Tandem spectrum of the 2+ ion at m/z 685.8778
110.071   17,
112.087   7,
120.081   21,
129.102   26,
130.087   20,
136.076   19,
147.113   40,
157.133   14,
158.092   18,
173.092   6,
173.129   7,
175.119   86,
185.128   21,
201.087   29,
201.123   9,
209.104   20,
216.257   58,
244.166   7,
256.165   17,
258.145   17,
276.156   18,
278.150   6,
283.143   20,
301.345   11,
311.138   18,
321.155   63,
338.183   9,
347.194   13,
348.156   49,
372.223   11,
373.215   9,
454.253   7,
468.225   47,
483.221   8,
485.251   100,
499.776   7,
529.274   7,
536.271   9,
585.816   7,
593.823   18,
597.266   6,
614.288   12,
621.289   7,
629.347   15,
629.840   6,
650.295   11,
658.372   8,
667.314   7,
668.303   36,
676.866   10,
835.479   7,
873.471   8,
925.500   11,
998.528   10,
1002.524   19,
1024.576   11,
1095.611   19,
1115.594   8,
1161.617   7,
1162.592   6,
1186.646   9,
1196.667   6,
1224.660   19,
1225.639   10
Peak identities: y1 (147.11), y2 (276.16), y4 (536.27), y8^2 (529.27), y9^2 (585.82), b2 (201.12), b7 (835.48), b8 (998.53), b8^2 (499.78), y1-H2O (129.10), y1-NH3 (130.09), y2-H2O (258.15), a2 (173.13), p-H2O^2 (676.87), H immonium (110.07), R-NH3 immonium (112.09), Y immonium (136.08)
Proposed peptide: SLLHLRDYPEK
Match probability: 99%
Could also be: none in contention
Molecular formula: C62H99N17O18
Theoretical neutral mass: 1369.7354 Da
Precursor error: +4.1 ppm
Explained intensity: 20%
Bonds covered: 6 of 10
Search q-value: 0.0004
From protein: 1-acyl-sn-glycerol-3-phosphate acyltransferase delta (Agpat4, Q8K4X7)
Residues: 158-168
Species: Mus musculus
Residues the ladder does not order: S1-L2, H4-D7

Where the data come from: The sample originates from Mus musculus. Sample conditions: strain: C57BL/10J; extract: SDS lysate, MED FASP LysC and trypsin digest. Digestion protease: trypsin. Acquired on Q Exactive HF with HCD.